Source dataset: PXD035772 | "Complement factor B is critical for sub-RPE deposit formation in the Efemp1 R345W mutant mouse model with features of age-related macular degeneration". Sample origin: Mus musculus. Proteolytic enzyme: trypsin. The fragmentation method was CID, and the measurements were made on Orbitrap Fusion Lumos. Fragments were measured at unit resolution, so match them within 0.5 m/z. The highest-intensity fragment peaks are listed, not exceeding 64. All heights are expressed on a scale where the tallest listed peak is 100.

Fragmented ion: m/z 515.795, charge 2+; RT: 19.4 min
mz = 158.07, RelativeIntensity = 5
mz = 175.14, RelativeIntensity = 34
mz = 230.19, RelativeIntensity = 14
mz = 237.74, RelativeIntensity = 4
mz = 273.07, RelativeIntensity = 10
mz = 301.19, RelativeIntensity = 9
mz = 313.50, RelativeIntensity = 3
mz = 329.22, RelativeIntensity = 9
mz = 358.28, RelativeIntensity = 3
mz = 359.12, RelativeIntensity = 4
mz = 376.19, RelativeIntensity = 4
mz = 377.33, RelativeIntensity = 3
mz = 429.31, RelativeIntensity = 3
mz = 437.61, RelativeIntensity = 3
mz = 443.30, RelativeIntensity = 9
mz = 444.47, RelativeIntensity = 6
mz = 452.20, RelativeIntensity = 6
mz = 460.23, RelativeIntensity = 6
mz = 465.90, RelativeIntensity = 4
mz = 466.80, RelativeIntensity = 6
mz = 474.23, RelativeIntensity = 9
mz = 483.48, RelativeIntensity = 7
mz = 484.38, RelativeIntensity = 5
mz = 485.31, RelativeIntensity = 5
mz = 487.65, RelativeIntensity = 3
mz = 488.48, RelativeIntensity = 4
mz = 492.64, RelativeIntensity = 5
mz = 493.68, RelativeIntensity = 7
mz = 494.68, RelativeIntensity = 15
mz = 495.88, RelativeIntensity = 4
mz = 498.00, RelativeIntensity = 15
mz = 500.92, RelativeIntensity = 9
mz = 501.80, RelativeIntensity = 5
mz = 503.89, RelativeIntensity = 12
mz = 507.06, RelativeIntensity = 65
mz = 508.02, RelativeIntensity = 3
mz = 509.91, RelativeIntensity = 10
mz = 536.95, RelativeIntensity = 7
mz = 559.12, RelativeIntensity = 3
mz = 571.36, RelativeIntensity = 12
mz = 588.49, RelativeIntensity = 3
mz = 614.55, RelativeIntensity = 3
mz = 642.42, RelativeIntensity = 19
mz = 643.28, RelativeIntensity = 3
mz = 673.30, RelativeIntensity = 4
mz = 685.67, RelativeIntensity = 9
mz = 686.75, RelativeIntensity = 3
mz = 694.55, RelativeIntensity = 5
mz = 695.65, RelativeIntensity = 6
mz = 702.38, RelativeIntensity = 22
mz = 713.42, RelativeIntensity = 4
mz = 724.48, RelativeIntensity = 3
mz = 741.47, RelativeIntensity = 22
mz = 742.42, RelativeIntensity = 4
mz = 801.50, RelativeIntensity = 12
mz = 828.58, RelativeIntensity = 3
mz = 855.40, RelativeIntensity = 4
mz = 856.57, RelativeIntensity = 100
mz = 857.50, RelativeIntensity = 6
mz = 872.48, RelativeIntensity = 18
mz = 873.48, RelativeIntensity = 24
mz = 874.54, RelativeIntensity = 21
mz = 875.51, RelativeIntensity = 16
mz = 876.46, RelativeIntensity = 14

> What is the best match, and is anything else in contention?
(tmt)-VNQAVDR
Probability correct: 99%

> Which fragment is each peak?
y1-NH3 (158.07) | y1 (175.14) | y2-NH3 (273.07) | a1 (301.19) | b1 (329.22) | b2 (443.30) | y4 (460.23) | parent-H2O²⁺ (507.06) | b3 (571.36) | b4 (642.42) | b4 13C (643.28) | y6 (702.38) | b5-NH3 (724.48) | b5 (741.47) | b5 13C (742.42) | b6 (856.57) | b6 13C (857.50)

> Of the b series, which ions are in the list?
b1, b2, b3, b4, b5 and b6.

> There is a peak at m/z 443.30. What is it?
mz=443.30; ion=b2; description=the first 2 residues (VN), charge 1+